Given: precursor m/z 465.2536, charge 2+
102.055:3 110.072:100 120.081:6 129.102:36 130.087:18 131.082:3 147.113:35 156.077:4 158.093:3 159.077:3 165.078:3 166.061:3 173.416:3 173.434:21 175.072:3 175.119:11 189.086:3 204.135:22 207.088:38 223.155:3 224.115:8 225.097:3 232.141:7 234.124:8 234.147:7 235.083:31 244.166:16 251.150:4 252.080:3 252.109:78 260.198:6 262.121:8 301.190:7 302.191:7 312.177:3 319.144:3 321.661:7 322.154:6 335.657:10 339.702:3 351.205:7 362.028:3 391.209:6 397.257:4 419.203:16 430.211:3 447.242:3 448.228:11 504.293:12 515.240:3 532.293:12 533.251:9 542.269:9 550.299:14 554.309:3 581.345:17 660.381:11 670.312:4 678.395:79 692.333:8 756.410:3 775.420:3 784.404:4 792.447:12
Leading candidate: HNPPSHLK (99%)
Mods: none
Monoisotopic mass: 928.4879 Da
Mass error: +5.1 ppm
Intensity explained: 68%
Cleavages seen: 6 of 7
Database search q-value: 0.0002
Measured neutral mass: 928.493 Da
Residues the ladder does not order: P4-S5
Fragment ions: 110.072 is Imm-H, 129.102 is y1-H2O, 130.087 is y1-NH3, 147.113 is y1, 207.088 is internal SH-H2O, 223.155 is internal HL-CO, 224.115 is a2, 225.097 is internal SH, 235.083 is b2-NH3, 251.150 is internal HL, 252.109 is b2, 260.198 is y2, 322.154 is internal PSH, 335.657 is b6++, 339.702 is y6++, 397.257 is y3, 419.203 is internal PPSH, 515.240 is b5-H2O, 532.293 is internal PPSHL, 533.251 is b5, 581.345 is y5, 660.381 is y6-H2O, 670.312 is b6, 678.395 is y6, 775.420 is y7-NH3, 792.447 is y7

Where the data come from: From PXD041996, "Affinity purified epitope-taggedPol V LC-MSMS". The sample derives from Arabidopsis thaliana. Conditions of this sample: strain: T87 cell line; material: cultured cells; genotype: stably expressing 3xFLAG-10xHis-NRPE1 and GFP; extract: anti-FLAG affinity purified Pol V complex; medium: JPL3 medium. Protein digestion was performed with trypsin. Acquisition: HCD on Q Exactive.